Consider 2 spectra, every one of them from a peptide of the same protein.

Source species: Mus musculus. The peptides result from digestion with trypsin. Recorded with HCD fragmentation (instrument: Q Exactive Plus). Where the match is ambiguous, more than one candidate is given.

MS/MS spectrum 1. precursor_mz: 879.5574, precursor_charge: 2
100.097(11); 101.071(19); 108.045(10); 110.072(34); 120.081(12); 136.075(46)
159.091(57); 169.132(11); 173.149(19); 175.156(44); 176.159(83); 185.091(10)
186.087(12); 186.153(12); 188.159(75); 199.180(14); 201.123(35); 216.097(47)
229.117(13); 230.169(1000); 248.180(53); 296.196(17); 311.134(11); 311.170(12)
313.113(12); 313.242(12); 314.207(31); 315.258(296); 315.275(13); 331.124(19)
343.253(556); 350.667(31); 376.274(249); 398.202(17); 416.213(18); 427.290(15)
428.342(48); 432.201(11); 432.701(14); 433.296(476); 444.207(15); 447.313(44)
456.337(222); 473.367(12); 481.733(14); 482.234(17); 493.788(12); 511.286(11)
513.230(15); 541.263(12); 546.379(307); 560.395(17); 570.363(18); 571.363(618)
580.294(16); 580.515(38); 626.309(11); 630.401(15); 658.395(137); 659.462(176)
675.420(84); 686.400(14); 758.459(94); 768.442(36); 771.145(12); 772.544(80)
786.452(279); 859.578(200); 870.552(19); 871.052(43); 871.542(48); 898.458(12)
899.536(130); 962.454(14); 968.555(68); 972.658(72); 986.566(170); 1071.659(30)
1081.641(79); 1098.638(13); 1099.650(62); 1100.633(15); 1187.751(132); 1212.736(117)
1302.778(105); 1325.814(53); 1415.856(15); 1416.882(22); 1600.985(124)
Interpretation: [TMT6plex]-LIN[Deamidated]SQISLLIGK[TMT6plex] [near certain, 99%]
Peak annotations: {"230.17": "whole tag", "571.36": "b3", "343.25": "b1", "433.30": "y2", "546.38": "y3", "315.26": "a1", "786.45": "b5", "376.27": "y1", "456.34": "b2", "859.58": "y6", "659.46": "y4", "986.57": "b7", "658.40": "b4", "1187.75": "y9", "899.54": "b6", "1212.74": "b9", "1302.78": "y10", "758.46": "a5", "772.54": "y5", "1081.64": "b8-H2O", "972.66": "y7", "968.56": "b7-H2O", "1099.65": "b8", "1325.81": "b10", "871.54": "a6", "428.34": "a2", "216.10": "internal SQ", "871.05": "p-NH3^2", "768.44": "b5-H2O", "201.12": "internal IS", "314.21": "internal ISL", "1071.66": "a8", "101.07": "Q immonium", "870.55": "p-H2O^2", "331.12": "internal N[Deamidated]SQ", "416.21": "internal SQIS", "296.20": "internal ISL-H2O", "1415.86": "y11", "444.21": "internal IN[Deamidated]SQ", "630.40": "a4", "427.29": "internal ISLL", "229.12": "internal IN[Deamidated]", "313.11": "internal N[Deamidated]SQ-H2O"}

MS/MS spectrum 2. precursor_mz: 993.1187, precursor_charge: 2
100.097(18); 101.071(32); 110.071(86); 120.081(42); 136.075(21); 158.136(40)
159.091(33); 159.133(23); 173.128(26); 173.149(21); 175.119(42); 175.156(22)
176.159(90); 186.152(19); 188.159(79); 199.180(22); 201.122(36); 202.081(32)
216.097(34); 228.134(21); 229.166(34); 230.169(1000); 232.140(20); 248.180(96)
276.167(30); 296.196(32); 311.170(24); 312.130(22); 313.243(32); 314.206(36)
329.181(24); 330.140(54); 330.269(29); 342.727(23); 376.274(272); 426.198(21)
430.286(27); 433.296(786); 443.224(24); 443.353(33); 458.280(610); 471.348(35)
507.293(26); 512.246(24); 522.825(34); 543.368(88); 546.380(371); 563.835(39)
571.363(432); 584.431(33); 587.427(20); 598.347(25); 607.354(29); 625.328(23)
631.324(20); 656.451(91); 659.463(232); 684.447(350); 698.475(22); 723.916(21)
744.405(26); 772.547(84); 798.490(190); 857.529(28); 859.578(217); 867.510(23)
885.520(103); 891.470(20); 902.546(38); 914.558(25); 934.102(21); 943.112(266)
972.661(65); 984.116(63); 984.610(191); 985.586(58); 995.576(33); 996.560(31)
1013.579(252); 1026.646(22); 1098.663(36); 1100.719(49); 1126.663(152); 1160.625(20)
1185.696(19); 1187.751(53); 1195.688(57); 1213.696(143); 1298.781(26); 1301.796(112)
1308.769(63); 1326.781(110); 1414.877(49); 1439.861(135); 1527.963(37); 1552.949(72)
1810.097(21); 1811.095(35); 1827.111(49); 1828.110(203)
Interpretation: [TMT6plex]-K[Succinyl]LINSQISLLIGK[TMT6plex] [very likely, 90%]
Peak annotations: {"230.17": "whole tag", "433.30": "y2", "458.28": "b1", "571.36": "b2", "546.38": "y3", "684.45": "b3", "376.27": "y1", "1013.58": "b6", "659.46": "y4", "859.58": "y6", "984.61": "p-NH3^2", "798.49": "b4", "1126.66": "b7", "1213.70": "b8", "1439.86": "b10", "1301.80": "y10", "1326.78": "b9", "885.52": "b5", "656.45": "a3", "543.37": "a2", "772.55": "y5", "1552.95": "b11", "972.66": "y7", "1308.77": "b9-H2O", "984.12": "p-H2O^2", "985.59": "a6", "1195.69": "b8-H2O", "330.14": "internal NSQ", "1187.75": "y9", "1414.88": "y11", "1100.72": "y8", "563.84": "b7^2", "1527.96": "y12", "1098.66": "a7", "314.21": "internal ISL", "201.12": "internal IS", "216.10": "internal SQ", "995.58": "b6-H2O", "296.20": "internal ISL-H2O", "101.07": "Q immonium", "202.08": "internal NS", "996.56": "b6-NH3", "607.35": "b8^2", "857.53": "a5", "173.13": "internal IS-CO", "1298.78": "a9", "507.29": "b6^2", "598.35": "b8-H2O^2", "443.22": "internal INSQ", "311.17": "internal SQI-H2O", "329.18": "internal SQI", "867.51": "b5-H2O", "312.13": "internal NSQ-H2O", "228.13": "internal IN", "1185.70": "a8"}

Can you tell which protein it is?
Phosphatidylinositol 4,5-bisphosphate 3-kinase catalytic subunit delta isoform (Pik3cd, O35904).

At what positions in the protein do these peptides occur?
KLINSQISLLIGK (111-123), LINSQISLLIGK (112-123).

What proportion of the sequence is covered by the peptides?
Sequence coverage: 13/1043 residues, 1%.